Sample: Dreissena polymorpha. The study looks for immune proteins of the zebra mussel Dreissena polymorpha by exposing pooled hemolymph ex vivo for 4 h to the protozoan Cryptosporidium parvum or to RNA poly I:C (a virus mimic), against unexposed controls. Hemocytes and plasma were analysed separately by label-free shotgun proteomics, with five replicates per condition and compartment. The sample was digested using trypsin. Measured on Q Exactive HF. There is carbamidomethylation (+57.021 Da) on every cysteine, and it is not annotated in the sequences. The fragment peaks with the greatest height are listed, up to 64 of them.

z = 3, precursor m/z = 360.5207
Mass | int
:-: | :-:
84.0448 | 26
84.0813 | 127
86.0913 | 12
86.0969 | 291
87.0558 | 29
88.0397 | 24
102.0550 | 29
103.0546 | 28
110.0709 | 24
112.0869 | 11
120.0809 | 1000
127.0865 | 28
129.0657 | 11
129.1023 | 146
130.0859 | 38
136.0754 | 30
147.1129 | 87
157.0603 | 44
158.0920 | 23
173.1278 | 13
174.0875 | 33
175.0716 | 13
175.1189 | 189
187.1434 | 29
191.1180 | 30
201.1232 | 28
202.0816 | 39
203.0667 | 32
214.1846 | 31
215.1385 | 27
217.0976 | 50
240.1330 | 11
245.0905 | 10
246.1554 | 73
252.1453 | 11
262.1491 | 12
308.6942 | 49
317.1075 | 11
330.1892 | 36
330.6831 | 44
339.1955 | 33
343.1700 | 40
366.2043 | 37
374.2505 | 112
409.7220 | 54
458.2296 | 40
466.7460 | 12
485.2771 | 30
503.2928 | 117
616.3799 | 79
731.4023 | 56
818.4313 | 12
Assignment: FNSDLEKAR, 0.99
Mods: none
Formula: C46H74N14O16
Calculated monoisotopic mass: 1078.5407 Da
Intensity explained: 75%
Protein: Transglutaminase-like domain-containing protein (DPMN_165243, A0A9D4EVQ6)
Protein positions: 69-77
Precursor neutral mass: 1078.540 Da
Order taken from the database: none
Marked peaks:
  120.08 imm(F)
  86.10 imm(L/I)
  175.12 y1
  84.08 imm(K-NH3)
  503.29 y4
  374.25 y3
  616.38 y5
  246.16 y2
  731.40 y6
  409.72 y7^2+
  308.69 y5^2+
  458.23 y8-NH3^2+
  202.08 internal-NS
  366.20 y6^2+
  174.09 internal-NS-CO
  203.07 internal-SD
  485.28 y4-H2O
  87.06 imm(N)
  102.06 imm(E)
  84.04 imm(E-H2O)
  88.04 imm(D)
  158.09 y1-NH3
  175.07 internal-SD-CO
  466.75 y8^2+
  818.43 y7
  112.09 imm(R-NH3)
  317.11 internal-NSD
  245.09 b2-NH3